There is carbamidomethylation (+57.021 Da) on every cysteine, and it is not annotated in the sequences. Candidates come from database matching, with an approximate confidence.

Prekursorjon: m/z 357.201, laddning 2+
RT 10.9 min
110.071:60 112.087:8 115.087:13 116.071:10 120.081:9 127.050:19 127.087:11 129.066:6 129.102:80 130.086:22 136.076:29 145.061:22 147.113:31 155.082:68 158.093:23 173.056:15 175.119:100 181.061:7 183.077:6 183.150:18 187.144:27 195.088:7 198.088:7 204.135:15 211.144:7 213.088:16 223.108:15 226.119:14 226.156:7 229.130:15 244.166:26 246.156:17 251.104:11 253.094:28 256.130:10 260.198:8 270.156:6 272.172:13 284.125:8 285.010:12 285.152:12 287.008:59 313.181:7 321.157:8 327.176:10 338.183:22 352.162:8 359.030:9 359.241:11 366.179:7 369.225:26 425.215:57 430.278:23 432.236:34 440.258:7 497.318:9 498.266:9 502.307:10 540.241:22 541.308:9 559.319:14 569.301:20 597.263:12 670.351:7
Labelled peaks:
m/z 175.12: y1
m/z 246.16: y2
m/z 359.24: y3
m/z 430.28: y4
m/z 213.09: b2
m/z 284.13: b3
m/z 158.09: y1-NH3
m/z 229.13: y2-NH3
m/z 256.13: a3
m/z 112.09: imm(R-NH3)
Possible identities:
1. DPAALAR (prob. 95%)
Mods: none
Share of listed intensity explained: 19%
Cleavages seen: 5 of 6
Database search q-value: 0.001
Taxon: Homo sapiens
Neutral mass: 712.387 Da
Residues whose order the peaks leave open: D1-P2

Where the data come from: Organism(s): Homo sapiens. Conditions of this sample: strain: HEK293T; material: cells; genotype: overexpression of Flag-tagged Amuc_2172; treatment: bait: Flag-Amuc_2172; extract: anti-Flag immunoprecipitation. Digestion: trypsin. Mass spectrometer: Orbitrap Fusion Lumos. Fragmentation method: HCD.